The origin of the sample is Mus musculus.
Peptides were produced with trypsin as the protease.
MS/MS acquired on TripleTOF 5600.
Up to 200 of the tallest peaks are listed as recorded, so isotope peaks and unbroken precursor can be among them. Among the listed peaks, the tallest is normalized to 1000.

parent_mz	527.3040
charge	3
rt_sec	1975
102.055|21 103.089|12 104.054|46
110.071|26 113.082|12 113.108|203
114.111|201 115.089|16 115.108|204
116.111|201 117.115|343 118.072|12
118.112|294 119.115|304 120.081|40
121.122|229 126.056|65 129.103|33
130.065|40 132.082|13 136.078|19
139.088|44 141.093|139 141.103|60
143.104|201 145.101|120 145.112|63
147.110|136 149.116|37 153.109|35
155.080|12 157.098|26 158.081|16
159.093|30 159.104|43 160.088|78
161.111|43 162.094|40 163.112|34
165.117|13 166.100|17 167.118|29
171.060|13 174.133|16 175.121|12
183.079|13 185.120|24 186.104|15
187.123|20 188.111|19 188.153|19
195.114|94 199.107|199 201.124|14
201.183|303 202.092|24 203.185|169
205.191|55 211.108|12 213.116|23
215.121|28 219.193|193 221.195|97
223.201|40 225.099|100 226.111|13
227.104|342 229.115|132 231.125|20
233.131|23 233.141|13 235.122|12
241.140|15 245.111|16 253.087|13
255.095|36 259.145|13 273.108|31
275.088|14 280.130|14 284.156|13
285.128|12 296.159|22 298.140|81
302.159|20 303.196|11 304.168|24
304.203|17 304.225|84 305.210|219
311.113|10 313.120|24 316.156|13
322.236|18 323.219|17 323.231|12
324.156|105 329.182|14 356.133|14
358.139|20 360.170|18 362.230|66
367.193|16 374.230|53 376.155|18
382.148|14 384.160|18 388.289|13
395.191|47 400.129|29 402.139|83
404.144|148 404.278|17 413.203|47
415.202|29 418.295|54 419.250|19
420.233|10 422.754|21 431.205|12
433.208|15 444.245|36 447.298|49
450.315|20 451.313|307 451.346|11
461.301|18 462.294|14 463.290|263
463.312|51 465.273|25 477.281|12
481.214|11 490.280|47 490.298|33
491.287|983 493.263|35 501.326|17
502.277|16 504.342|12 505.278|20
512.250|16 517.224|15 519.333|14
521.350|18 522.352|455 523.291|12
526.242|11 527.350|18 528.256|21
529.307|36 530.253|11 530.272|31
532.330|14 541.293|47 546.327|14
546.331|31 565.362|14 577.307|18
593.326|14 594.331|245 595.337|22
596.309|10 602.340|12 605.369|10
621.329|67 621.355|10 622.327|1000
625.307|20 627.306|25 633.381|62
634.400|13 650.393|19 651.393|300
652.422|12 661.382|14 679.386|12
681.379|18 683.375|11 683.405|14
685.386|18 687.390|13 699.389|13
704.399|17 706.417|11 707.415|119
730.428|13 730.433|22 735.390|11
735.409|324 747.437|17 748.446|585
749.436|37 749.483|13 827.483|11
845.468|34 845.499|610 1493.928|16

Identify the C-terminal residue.
Lysine, K.

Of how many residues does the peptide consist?
It has 8 residues.

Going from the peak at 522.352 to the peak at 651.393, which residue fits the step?
The gap amounts to 129.041; the matching residue is glutamate (E) at residue mass 129.043.

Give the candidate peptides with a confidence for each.
[iTRAQ8plex]-WMIPPEAK[iTRAQ8plex]
P(correct): 0.99

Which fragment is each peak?
y1 451.31
y2 522.35
y3 651.39
y4 748.45
y5 845.50
b1 491.29
b2 622.33
b3 735.41
y2-H2O 504.34
y3-H2O 633.38
y4-H2O 730.43
y5-H2O 827.48
a1 463.29
a2 594.33
a3 707.42
int(PPEA) 395.19
imm(E) 102.06
imm(M) 104.05
imm(W) 159.09
tag ion 305.21
reporter 113.11
reporter 114.11
reporter 115.11
reporter 116.11
reporter 117.12
reporter 118.11
reporter 119.12
reporter 121.12
a2 isotope 595.34

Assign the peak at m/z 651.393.
m/z 651.393 = y3; the last 3 residues (EAK), charge 1+.

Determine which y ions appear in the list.
y1, y2, y3, y4 and y5.

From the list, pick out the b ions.
b1, b2 and b3.